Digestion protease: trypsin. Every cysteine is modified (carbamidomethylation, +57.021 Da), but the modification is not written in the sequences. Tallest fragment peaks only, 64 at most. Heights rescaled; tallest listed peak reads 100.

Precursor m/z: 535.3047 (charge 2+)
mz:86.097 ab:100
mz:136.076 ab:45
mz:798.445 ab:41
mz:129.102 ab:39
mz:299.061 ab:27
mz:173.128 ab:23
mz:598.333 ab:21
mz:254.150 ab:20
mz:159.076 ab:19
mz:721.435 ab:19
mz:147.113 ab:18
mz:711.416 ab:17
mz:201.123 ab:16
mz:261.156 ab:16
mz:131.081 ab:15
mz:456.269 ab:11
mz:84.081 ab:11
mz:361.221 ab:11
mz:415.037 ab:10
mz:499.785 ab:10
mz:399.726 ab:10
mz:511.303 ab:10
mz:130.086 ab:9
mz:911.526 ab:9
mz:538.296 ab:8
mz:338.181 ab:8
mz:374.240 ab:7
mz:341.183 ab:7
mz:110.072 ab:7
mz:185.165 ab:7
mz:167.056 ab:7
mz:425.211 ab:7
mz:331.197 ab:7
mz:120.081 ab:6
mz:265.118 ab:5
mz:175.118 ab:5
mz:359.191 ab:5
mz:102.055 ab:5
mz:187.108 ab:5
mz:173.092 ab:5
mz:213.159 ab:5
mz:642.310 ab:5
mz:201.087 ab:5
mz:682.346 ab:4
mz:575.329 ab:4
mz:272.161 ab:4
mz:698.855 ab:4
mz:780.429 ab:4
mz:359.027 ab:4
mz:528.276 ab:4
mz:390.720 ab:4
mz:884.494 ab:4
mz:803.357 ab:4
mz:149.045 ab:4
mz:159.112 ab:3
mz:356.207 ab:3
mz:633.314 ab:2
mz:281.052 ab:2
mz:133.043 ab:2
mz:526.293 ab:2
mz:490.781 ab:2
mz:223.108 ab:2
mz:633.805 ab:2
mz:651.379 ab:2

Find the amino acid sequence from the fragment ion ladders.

The 2+ precursor at m/z 535.3047 corresponds to a neutral mass of 1068.595 Da.

Reading the y ions from the C-terminus, with water plus a proton (19.018) as the start:
y1 147.113: +128.095 = K
y2 261.156: +114.043 = N
y3 374.240: +113.084 = L/I
y4 511.303: +137.063 = H
y5 598.333: +87.030 = S
y6 711.416: +113.083 = L/I
y7 798.445: +87.029 = S
y8 911.526: +113.081 = L/I
The whole peptide (MH+) lies 158.08 above the last y ion, matching perhaps A + S, or G + T (order unknown)

b series, read from the N-terminus, beginning at a proton (1.007):
b2 159.076: +158.069 = perhaps A + S, or G + T (order unknown)
b3 272.161: +113.085 = L/I
b4 359.191: +87.030 = S

That gives [158.069]LSLSHLNK; these steps do not settle the rest. Any L could be I.

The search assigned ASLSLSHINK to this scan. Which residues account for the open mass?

AS accounts for the 158.069 gap (calc. 158.069).
The peptide's calculated mass is 1068.593 Da.

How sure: 99%
Explained peaks: 86.097 [imm(L/I)], 798.445 [y7], 129.102 [y1-H2O], 173.128 [internal-SL-CO], 598.333 [y5], 254.150 [b3-H2O], 159.076 [b2], 147.113 [y1], 711.416 [y6], 201.123 [internal-SL], 261.156 [y2], 131.081 [a2], 456.269 [y8++], 84.081 [imm(K-NH3)], 499.785 [y9++], 399.726 [y7++], 511.303 [y4], 130.086 [y1-NH3], 911.526 [y8], 338.181 [internal-LSH], 374.240 [y3], 341.183 [b4-H2O], 110.072 [imm(H)], 331.197 [a4], 359.191 [b4], 272.161 [b3], 780.429 [y7-H2O], 390.720 [y7-H2O++], 356.207 [y6++], 526.293 [parent-H2O++], 490.781 [y9-H2O++]